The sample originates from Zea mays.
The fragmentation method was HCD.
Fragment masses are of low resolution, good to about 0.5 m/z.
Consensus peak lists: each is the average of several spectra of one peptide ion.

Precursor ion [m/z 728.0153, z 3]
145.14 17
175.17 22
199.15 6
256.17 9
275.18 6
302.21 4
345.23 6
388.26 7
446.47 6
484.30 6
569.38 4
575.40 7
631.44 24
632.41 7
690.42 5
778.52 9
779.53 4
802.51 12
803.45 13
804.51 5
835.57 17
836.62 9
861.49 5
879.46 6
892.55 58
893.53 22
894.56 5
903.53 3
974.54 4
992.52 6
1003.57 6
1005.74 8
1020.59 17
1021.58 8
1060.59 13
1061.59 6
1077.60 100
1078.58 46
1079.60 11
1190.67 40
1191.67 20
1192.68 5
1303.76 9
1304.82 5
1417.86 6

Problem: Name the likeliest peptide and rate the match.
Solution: ATDGFSDANLLGQGGFGYVHR (0.99)

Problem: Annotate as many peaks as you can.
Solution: y1 +R = 175.17, y5 = 631.44, y6 +F = 778.52, y7 +G = 835.57, y8 +G = 892.55, y9 +Q = 1020.59, y10 +G = 1077.60, y11 +L = 1190.67, y12 +L = 1303.76, y13 +N = 1417.86, y15^2+ +DA = 802.51, y19^2+ = 1005.74, b4 = 345.23, b9 = 879.46, b10 +L = 992.52, y9-17 = 1003.57, y10-17 = 1060.59, b9-18 = 861.49, b10-18 = 974.54, a2 = 145.14, y5 isotope = 632.41, y6 isotope = 779.53, y7 isotope = 836.62, y8 isotope = 893.53, y9 isotope = 1021.58, y10-17 isotope = 1061.59, y10 isotope = 1078.58, y11 isotope = 1191.67, y12 isotope = 1304.82

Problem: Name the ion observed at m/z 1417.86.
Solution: The peak at m/z 1417.86 is the ion y13, which here means the last 13 residues (NLLGQGGFGYVHR), charge 1+.

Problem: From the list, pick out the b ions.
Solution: b4, b9 and b10.